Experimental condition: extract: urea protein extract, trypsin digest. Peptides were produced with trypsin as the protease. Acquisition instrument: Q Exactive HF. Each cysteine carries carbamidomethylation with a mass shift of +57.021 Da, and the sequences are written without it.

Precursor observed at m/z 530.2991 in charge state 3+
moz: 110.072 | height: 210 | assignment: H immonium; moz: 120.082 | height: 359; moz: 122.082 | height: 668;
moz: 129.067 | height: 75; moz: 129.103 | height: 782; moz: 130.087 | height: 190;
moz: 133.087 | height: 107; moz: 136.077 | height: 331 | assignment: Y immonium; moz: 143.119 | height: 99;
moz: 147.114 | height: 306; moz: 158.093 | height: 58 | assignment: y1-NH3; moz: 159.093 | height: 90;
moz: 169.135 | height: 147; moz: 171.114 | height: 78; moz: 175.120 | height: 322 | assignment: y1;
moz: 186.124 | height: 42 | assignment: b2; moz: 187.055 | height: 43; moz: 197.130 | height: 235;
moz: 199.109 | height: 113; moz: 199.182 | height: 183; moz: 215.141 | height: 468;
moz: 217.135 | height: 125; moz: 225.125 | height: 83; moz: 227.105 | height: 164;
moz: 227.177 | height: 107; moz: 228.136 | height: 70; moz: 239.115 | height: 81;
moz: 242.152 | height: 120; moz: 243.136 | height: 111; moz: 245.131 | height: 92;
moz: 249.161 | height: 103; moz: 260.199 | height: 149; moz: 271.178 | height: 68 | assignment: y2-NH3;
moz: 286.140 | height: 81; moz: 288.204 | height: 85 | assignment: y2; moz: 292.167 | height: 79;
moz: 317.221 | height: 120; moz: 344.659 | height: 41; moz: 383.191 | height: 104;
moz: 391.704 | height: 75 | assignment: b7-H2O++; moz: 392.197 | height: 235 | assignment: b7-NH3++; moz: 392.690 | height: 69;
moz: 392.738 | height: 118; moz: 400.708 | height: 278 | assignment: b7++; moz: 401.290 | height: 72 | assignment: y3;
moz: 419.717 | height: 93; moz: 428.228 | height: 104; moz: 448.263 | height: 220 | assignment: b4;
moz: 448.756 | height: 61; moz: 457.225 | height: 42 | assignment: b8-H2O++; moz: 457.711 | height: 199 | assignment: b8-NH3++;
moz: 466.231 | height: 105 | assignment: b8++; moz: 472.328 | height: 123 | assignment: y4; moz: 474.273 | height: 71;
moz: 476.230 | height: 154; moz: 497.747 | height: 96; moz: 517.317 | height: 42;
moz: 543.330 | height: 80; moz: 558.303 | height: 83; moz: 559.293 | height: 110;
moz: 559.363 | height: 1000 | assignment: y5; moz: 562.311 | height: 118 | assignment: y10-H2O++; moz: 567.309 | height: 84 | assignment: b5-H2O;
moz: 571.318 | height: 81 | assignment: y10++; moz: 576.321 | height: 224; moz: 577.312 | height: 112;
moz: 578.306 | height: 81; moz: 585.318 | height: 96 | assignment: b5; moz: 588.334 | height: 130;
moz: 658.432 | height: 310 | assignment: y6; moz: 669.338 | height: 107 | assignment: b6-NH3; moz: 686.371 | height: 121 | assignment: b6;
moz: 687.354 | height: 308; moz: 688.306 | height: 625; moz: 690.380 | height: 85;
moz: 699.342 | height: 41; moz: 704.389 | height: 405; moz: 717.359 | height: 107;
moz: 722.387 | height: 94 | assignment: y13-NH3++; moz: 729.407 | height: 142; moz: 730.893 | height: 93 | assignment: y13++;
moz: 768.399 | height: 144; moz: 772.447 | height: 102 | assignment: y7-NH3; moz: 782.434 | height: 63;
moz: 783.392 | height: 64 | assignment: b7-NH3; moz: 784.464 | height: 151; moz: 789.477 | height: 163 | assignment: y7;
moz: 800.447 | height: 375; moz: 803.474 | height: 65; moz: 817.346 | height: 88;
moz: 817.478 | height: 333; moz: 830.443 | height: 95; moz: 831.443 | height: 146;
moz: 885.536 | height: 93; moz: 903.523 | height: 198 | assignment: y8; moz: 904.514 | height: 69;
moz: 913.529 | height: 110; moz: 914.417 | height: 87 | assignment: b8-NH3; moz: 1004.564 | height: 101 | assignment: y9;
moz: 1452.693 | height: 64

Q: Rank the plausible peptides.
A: KGYVHTNMVSAILR
Estimated probability: 0.90

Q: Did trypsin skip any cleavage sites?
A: 1 altogether: after K1.